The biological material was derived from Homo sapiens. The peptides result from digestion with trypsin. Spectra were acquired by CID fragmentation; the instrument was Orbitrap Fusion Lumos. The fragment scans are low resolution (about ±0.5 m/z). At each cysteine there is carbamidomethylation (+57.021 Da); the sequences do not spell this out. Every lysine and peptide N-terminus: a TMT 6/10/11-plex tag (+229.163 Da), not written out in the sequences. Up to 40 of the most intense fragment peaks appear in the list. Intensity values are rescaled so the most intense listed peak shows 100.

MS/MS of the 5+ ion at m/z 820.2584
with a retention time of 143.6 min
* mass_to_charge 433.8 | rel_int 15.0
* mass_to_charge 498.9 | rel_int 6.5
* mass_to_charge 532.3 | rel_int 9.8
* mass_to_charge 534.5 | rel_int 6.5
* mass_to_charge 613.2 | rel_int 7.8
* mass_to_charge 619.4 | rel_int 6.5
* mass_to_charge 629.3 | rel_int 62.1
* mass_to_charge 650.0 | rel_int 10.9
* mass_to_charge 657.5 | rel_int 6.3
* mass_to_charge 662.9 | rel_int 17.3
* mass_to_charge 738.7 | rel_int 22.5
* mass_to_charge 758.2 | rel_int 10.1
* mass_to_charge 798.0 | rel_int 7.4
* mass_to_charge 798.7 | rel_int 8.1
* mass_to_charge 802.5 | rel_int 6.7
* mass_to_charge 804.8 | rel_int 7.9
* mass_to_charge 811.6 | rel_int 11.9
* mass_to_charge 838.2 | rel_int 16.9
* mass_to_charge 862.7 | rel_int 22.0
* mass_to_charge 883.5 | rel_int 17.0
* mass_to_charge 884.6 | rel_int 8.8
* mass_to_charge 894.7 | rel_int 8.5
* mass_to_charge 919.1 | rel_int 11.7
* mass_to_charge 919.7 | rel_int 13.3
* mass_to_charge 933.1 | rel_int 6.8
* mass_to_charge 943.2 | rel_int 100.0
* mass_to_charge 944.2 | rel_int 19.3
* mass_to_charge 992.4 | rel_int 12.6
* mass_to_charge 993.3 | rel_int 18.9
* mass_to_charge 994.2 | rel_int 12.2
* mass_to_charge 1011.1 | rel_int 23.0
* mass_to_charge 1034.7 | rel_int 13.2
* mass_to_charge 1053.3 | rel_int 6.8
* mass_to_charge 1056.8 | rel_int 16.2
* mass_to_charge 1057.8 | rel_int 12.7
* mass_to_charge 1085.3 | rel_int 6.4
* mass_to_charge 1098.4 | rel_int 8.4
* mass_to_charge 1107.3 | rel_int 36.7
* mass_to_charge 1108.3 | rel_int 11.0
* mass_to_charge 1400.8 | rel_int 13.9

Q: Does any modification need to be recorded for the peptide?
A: Nope.

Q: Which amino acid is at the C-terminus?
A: That is lysine (K).

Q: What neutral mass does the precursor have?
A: 4096.256 Da; that is (m/z − 1.00728) times 5.

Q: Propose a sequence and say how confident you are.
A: AQPLEDLAGLKELFQTPICTDKPTTHEK - confident, 99%

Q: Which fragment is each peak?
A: y12^2 (943.2) | b16^2 (1107.3) | y20^3 (1011.1) | b12^2 (862.7) | b6 (883.5) | y10^2 (838.2) | b15^2 (1056.8) | y21^3 (1034.7) | b14^2 or y19^3 (992.4) | b13^2 (919.1) | y7^2 (650.0) | y9^2 (758.2) | b6 M+1 (884.6) | y11^2 (894.7) | b16-H2O^2 (1098.4) | b11^2 (798.0) | b22^3 (1053.3) | b10^2 (619.4) | b8^2 (534.5) | b7^2 (498.9) | b23^3 (1085.3)